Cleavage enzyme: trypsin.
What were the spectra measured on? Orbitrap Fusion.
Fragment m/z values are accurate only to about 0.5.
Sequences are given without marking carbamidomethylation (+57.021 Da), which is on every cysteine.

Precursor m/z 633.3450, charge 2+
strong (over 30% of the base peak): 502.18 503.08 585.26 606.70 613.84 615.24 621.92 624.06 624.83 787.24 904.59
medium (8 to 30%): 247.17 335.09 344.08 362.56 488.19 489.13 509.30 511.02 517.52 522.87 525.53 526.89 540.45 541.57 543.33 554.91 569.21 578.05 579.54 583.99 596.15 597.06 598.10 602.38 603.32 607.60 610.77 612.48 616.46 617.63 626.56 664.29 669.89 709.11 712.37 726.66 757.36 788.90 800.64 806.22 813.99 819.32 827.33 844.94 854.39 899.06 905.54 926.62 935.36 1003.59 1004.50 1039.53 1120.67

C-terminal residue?
Residue: lysine (K).

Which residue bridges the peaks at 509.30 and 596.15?
gap=86.85; residue=serine (S); residue mass=87.03

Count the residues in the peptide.
11 amino acid residues.

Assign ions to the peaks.
ion	m/z
y7	757.36
y8 +M(+15.99)	904.59
y9 +V	1003.59
y9^2	502.18
b4	509.30
b5 +S	596.15
b8 +PEI	935.36
b3-H2O	344.08
prec-H2O^2	624.06
y8 M+1	905.54

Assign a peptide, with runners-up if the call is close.
YVVM(+15.99)SPEILAK, 0.90